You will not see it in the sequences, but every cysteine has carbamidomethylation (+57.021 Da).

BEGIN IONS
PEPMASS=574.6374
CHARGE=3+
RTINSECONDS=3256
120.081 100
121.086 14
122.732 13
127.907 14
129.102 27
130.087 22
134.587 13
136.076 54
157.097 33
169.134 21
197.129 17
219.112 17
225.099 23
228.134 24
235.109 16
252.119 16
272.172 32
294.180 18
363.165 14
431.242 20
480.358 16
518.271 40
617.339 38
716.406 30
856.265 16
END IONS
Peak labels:
- y2 +FK, 294.180
- y3 +H, 431.242
- y4 +S, 518.271
- y5 +V, 617.339
- y6 +V, 716.406
- b2 +VG, 157.097
- b3 +A, 228.134
- y1-17, 130.087
- a2, 129.102
- internal PV-28, 169.134
- internal PV, 197.129
- internal AF, 219.112
- internal SH, 225.099
- internal FS, 235.109
- internal FSQ, 363.165
- immonium F, 120.081
- immonium Y, 136.076
- immonium F M+1, 121.086
Top candidate: VGAFSQYGPVVVSHFK
Chance of being right: 0.90
Modifications: none
Calculated mass: 1720.8937 Da
Precursor mass error: -1.9 ppm
Share of listed intensity explained: 81%
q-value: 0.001
Taxon: Planoprotostelium fungivorum
Neutral mass: 1720.890 Da

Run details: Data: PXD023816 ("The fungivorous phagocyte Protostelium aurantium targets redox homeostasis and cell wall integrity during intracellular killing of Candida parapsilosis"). Organisms in this study: Lodderomyces parapsilosis and Planoprotostelium fungivorum. The sample: material: amoeba trophozoite cytoplasmic granules; medium: 2 mM phosphate buffer with Candida parapsilosis as food; extract: 2% acetic acid extract of membrane pellet, 10 kDa concentrated. Protease for the digest: trypsin. Instrument = Q Exactive HF.